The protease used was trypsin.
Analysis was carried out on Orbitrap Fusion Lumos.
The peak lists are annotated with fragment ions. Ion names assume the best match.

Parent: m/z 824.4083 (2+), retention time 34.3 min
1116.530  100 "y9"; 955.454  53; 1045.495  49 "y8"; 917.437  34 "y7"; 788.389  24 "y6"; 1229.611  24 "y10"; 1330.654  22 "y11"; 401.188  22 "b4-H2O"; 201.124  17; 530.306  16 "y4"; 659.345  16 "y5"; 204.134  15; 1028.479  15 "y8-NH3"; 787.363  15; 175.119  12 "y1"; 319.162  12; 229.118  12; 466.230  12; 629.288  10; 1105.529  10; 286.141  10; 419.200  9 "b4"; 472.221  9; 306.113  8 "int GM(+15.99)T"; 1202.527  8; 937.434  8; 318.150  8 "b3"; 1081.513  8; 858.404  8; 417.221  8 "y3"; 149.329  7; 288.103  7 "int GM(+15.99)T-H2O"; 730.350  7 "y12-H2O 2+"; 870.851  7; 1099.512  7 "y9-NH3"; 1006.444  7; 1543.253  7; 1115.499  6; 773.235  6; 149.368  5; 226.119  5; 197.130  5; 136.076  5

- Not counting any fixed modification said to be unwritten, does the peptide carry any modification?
  Yes, oxidation on M3.

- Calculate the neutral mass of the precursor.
  1646.802 Da = 2 × (m/z − 1.00728).

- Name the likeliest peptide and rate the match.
  IGM(+15.99)TLAQEEELQNR
Confidence: firm
Close rivals: none

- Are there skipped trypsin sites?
  There are none.